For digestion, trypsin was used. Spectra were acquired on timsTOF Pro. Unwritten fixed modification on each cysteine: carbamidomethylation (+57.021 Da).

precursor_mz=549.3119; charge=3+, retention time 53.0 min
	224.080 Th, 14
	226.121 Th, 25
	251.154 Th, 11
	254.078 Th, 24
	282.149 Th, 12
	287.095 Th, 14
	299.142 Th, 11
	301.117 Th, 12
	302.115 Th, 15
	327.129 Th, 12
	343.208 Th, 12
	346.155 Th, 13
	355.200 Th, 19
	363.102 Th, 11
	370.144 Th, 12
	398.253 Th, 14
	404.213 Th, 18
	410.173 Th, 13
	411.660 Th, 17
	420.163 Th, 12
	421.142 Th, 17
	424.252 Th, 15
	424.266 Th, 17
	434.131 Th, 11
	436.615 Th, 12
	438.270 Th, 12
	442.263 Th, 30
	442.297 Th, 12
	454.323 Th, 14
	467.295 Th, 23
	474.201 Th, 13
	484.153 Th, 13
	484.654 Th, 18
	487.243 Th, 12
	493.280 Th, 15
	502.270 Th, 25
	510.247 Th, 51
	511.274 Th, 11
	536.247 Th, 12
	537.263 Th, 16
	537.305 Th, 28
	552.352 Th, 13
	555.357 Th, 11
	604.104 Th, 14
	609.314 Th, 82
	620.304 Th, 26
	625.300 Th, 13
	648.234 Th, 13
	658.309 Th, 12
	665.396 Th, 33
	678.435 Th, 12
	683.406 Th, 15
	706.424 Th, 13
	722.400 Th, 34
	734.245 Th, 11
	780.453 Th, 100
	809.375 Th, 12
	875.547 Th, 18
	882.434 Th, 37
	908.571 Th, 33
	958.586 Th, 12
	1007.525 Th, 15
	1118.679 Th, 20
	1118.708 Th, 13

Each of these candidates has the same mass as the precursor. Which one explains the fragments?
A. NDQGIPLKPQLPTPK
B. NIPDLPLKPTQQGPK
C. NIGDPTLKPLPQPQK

Option A, NDQGIPLKPQLPTPK. Count of matched b and y ions: 7 for A, 0 for B and 0 for C.

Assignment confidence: 99%
What each peak is: y(4)-H2O = 424.252; y(4) = 442.263; int. LKPQ = 467.295; int. PQLPT = 537.305; y(5) = 555.357; b(6) = 625.300; y(6)-H2O = 665.396; y(6) = 683.406; y(7) = 780.453; y(8) = 908.571; y(10) = 1118.679
Probable co-eluting peptide: TDCLVFMGR/2 at m/z 549.76, with y(4) = 510.247; y(5) = 609.314; y(6) = 722.400; y(7) = 882.434